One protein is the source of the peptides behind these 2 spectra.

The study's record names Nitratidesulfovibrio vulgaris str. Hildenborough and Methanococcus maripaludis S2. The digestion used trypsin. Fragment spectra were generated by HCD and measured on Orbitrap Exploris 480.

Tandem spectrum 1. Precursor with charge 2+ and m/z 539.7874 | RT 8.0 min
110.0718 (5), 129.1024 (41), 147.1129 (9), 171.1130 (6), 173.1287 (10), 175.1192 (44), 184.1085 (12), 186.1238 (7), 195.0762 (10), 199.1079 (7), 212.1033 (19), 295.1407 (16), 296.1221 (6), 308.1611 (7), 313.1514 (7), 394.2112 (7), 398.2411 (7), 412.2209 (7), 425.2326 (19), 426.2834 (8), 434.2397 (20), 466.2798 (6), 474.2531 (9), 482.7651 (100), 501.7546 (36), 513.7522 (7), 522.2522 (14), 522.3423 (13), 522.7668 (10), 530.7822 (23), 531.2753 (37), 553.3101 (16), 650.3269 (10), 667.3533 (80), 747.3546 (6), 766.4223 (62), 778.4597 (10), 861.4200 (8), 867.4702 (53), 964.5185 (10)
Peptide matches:
#1 NPTVNSYKR | confident
Peak labels: 482.77 -> y8++, 667.35 -> y5, 766.42 -> y6, 867.47 -> y7, 175.12 -> y1, 531.28 -> prec-NH3++, 530.78 -> prec-H2O++, 434.24 -> y7++, 425.23 -> y7-H2O++, 212.10 -> b2, 553.31 -> y4, 295.14 -> b3-H2O, 184.11 -> a2, 195.08 -> b2-NH3, 964.52 -> y8, 650.33 -> y5-NH3, 474.25 -> y8-NH3++, 199.11 -> internal PT, 412.22 -> b4, 313.15 -> b3, 394.21 -> b4-H2O, 296.12 -> b3-NH3, 466.28 -> y3, 171.11 -> internal PT-CO

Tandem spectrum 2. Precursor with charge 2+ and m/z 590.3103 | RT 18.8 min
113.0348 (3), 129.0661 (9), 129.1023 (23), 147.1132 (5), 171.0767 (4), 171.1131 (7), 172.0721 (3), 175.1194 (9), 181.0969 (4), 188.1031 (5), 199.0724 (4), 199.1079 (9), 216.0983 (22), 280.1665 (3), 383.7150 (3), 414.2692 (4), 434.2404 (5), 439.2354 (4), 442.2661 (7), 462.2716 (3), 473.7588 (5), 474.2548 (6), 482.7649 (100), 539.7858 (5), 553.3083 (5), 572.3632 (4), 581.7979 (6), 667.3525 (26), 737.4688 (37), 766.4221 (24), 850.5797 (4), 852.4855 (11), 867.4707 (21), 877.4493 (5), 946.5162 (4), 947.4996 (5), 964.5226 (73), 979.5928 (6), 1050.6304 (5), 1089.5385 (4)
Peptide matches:
#1 TNPTVNSYKR | confident
Peak labels: 482.76 -> y8++, 964.52 -> y8, 667.35 -> y5, 766.42 -> y6, 216.10 -> b2, 867.47 -> y7, 175.12 -> y1, 199.11 -> internal PT, 171.11 -> internal PT-CO, 581.80 -> prec-NH3++, 474.25 -> y8-NH3++, 539.79 -> y9++, 553.31 -> y4, 473.76 -> y8-H2O++, 434.24 -> y7++, 188.10 -> a2, 947.50 -> y8-NH3, 199.07 -> b2-NH3, 946.52 -> y8-H2O, 181.10 -> internal PT-H2O, 383.72 -> y6++

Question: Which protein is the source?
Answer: Glutamine synthetase (glnA, O59648, Methanococcus maripaludis).

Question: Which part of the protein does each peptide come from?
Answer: TNPTVNSYKR (292-301), NPTVNSYKR (293-301).

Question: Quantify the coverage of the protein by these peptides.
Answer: That is 10 of 446 residues, so 2%.